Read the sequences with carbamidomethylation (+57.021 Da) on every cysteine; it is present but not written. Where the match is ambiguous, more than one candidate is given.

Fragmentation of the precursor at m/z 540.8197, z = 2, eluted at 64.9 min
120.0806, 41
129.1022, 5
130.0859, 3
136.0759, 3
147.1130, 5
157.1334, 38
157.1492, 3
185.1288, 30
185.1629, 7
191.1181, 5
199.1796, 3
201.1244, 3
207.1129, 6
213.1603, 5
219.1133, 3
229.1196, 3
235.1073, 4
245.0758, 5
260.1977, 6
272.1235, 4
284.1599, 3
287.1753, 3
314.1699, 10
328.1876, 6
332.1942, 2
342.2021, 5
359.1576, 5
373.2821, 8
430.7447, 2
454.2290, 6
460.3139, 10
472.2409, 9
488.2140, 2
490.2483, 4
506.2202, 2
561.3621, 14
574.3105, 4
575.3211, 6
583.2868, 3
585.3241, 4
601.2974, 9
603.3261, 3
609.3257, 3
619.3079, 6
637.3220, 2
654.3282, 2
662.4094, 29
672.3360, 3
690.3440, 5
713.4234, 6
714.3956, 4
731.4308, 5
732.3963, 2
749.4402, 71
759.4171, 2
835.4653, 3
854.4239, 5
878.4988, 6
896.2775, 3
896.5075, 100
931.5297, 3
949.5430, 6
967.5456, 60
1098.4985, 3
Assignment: IAFSTTSLLK, 0.99
Mods: none; Explained intensity: 74%; Bond coverage: 9 of 9; Species: Rattus norvegicus
Assigned peaks: 120.0806 = immonium F; 129.1022 = y1-H2O; 130.0859 = y1-NH3; 147.1130 = y1; 157.1334 = a2; 185.1288 = b2; 191.1181 = internal-AF-CO; 201.1244 = internal-SL; 207.1129 = internal-FS-CO; 219.1133 = internal-AF; 235.1073 = internal-FS; 260.1977 = y2; 332.1942 = b3; 373.2821 = y3; 460.3139 = y4; 561.3621 = y5; 662.4094 = y6; 690.3440 = b7-H2O; 731.4308 = y7-H2O; 749.4402 = y7; 878.4988 = y8-H2O; 896.5075 = y8; 949.5430 = y9-H2O; 967.5456 = y9

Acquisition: The sample comes from Rattus norvegicus. Proteolysis: trypsin. Tandem mass spectra were obtained on Orbitrap Exploris 480 by means of HCD fragmentation.